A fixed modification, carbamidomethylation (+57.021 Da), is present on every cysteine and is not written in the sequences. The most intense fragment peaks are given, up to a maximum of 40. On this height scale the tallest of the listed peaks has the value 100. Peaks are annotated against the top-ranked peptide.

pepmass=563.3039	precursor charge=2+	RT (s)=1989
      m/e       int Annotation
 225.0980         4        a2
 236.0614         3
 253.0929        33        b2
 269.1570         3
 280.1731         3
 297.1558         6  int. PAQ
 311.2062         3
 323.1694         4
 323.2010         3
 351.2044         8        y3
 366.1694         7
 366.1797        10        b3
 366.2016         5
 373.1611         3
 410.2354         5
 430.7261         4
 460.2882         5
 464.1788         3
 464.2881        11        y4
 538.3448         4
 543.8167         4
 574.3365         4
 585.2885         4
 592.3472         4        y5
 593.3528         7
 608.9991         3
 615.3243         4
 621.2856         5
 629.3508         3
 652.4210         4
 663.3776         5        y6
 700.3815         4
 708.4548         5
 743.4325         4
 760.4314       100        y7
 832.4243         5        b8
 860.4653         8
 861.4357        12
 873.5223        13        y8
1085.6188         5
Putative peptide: DHIPAQIGFK (high)
Modified residues: none
Molecular formula: C52H80N14O14
Explained intensity: 61%
Bond coverage: 7 of 9
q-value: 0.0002
Source protein: Aspartate carbamoyltransferase regulatory chain (pyrI, P0A7F5)
Protein positions: 19-28
Taxon: Escherichia coli
Precursor neutral mass: 1124.593 Da
Specificity: one end was not made by the enzyme

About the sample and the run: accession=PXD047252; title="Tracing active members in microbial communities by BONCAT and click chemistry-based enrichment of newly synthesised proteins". Species in the dataset: Saccharomyces cerevisiae and Escherichia coli str. K-12 substr. W3110. Sample details: extract: newly synthesised protein eluate (amino acid-blocked streptavidin beads). Enzyme: trypsin. The instrument used was Bruker Daltonics timsTOF series.